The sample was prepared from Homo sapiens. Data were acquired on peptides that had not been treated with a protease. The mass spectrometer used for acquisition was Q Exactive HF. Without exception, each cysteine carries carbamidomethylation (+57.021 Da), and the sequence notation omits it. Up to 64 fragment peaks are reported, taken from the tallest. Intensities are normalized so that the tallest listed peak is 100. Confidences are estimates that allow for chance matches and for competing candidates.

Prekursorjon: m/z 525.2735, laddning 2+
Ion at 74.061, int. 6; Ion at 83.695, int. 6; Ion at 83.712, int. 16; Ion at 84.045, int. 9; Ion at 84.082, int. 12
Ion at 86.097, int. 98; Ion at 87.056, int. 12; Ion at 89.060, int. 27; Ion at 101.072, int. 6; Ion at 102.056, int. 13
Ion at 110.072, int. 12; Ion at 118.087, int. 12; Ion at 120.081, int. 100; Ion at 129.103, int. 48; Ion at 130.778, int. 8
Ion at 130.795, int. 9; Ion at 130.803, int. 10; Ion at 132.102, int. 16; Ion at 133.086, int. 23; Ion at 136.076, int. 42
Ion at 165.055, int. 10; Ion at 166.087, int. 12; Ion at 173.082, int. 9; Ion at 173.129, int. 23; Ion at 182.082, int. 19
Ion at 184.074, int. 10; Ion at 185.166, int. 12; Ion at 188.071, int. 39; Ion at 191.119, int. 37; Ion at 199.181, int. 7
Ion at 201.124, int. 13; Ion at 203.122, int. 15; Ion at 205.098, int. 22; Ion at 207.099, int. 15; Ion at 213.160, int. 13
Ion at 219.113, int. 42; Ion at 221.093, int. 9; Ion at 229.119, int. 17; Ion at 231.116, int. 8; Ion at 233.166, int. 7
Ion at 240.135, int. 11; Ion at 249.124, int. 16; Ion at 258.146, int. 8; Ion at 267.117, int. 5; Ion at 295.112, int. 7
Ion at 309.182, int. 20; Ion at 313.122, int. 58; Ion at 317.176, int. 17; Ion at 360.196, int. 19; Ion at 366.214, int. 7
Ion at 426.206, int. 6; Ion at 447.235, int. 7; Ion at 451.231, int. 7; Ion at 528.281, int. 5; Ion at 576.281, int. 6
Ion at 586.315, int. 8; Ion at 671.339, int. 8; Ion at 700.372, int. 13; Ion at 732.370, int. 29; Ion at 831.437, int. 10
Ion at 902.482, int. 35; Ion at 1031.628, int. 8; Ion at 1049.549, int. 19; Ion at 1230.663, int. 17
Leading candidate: FAVGVEKNW
Estimated confidence: high
Modifications: none
Protein match: Zinc finger C3HC-type protein 1 (ZC3HC1, Q86WB0)
Organism: Homo sapiens
Neutral mass: 1048.532 Da
Annotated peaks:
120.08: imm F
219.11: b2
191.12: a2
902.48: y8
732.37: y6
205.10: y1
1049.55: precursor
102.06: imm E
87.06: imm N
84.08: imm K-NH3
831.44: y7
84.05: imm E-H2O
366.21: b7^2+
447.24: y3
576.28: y4